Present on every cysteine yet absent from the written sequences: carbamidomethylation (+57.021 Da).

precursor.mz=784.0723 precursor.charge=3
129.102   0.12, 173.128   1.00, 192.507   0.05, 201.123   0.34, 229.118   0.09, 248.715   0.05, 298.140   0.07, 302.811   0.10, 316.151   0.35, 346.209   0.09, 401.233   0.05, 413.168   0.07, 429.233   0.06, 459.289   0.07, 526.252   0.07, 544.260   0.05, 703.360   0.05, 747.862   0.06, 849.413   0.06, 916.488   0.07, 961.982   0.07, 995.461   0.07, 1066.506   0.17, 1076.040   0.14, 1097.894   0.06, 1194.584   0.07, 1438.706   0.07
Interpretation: SLDLDSIIAEVKAQ(deam)YEDIAQK (probable, 95%)
Modified residues: deamidation on Q14
Precursor error: -0.0 ppm
Explained intensity: 78%
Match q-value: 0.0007
From protein: Keratin, type II cytoskeletal 1 (KRT1, P04264)
Measured neutral mass: 2349.195 Da
Stretches of unproven order: S1-L2, S6-V11, Q14-Y15, E16-D17, A19-K21
Fragment assignments:
y1-18	129.10
a2	173.13
b2	201.12
LD internal	229.12
b3-18	298.14
b3	316.15
y3	346.21
b4	429.23
y4	459.29
b5-18	526.25
b5	544.26
y6	703.36
y7-17	849.41
y8	995.46
y9	1066.51
y10	1194.58

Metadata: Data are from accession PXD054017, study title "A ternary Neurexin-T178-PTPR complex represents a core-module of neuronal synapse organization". Species in the dataset: Mus musculus and Rattus norvegicus. The sample was digested using trypsin.